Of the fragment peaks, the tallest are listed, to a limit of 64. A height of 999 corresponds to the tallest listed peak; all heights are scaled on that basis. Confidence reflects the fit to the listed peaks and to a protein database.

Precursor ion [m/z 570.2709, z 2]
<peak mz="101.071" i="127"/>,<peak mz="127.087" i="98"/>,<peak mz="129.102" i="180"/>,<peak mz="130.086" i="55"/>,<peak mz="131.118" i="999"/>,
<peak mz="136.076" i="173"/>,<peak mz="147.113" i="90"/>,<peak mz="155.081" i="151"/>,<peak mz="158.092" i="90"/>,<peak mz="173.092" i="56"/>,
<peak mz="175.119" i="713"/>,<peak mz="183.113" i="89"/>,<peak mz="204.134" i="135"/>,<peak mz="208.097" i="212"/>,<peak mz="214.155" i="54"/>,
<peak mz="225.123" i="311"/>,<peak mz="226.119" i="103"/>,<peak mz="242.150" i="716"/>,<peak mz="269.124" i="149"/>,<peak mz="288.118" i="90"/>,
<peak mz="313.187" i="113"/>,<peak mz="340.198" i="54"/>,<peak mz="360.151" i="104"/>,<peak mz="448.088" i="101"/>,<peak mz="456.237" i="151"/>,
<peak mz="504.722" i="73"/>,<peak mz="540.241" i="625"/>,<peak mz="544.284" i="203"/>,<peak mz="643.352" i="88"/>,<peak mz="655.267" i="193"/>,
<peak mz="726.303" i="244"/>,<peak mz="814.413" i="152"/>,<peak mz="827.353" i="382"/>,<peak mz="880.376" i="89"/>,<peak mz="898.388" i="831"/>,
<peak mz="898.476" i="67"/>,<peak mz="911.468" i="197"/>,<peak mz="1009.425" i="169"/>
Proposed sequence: LQATADYSDR
Confidence: firm, 99%
Chemical formula: C47H74N14O19
Theoretical neutral mass: 1138.5255 Da
Matched intensity: 63%
Protein match: Probable mannosyltransferase (Synpcc7942_1887, Q31M02)
Observed mass: 1138.527 Da
Matched peaks:
immonium Q 101.071
immonium Y 136.076
internal AT-H2O 155.081
y_1-NH3+ 158.092
internal AT 173.092
y_1+ 175.119
a_2+ 214.155
b_2-NH3+ 225.123
b_2+ 242.150
internal TAD 288.118
b_3+ 313.187
y_3-NH3+ 360.151
y_9-H2O++ 504.722
y_4+ 540.241
y_5+ 655.267
y_6+ 726.303
y_7+ 827.353
y_8-H2O+ 880.376
y_8+ 898.388
y_9-NH3+ 1009.425

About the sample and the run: The origin of the sample is Synechococcus elongatus PCC 7942 = FACHB-805. Sample details: strain: PCC 7942; material: isolated thylakoid membranes; genotype: wild type; medium: BG11; treatment: growth light (40 µmol photons m-2 s-1); time: 14 days. Cleavage enzyme: trypsin. Instrument: Q Exactive.